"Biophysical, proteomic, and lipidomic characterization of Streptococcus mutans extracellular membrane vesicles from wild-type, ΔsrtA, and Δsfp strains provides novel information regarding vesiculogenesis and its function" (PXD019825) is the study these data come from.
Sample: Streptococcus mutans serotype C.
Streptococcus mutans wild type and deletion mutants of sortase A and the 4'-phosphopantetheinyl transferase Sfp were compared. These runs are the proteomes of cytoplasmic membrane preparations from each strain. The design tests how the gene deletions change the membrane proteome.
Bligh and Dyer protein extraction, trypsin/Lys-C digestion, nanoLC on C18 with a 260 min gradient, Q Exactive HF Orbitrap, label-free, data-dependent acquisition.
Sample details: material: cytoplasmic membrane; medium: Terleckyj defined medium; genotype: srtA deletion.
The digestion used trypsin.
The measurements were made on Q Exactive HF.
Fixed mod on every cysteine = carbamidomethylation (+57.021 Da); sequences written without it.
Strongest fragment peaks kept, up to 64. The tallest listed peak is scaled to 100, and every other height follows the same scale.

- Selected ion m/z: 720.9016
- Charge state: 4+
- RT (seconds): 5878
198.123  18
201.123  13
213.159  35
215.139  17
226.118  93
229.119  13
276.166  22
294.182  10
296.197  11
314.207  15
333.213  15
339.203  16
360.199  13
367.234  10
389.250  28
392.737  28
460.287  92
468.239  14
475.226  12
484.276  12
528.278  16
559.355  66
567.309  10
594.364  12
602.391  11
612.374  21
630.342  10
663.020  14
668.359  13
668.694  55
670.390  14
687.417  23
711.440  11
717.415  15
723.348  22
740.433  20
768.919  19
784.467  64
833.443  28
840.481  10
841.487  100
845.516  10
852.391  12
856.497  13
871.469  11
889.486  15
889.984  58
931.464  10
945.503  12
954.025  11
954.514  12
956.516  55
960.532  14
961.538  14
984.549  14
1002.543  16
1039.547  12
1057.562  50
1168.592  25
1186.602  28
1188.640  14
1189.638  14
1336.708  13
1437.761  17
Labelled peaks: 276.166 is y2, 389.250 is y3, 460.287 is y4, 559.355 is y5, 687.417 is y6, 784.467 is y7, 392.737 is y7++, 841.487 is y8, 956.516 is y9, 1057.562 is y10, 1186.602 is y11, 213.159 is b2, 314.207 is b3, 740.433 is b7, 871.469 is b8, 984.549 is b9, 670.390 is y6-NH3, 1039.547 is y10-H2O, 1168.592 is y11-H2O, 296.197 is b3-H2O, 367.234 is b4-H2O, 198.123 is int. PQ-CO, 201.123 is int. VE-CO, 215.139 is int. LT, 226.118 is int. PQ, 229.119 is int. VE, 484.276 is int. PLTTA
Interpretation: VLTAQNIMIKPLTTAVETDGPQVALTR (99%)
Cleavages seen: 15 of 26 | From protein: Quaternary amine transport ATP-binding protein (IGS65_002935, A0AAX1K3U8) | Residues the ladder does not order: V1-L2, A4-I7, K10-V16, T26-R27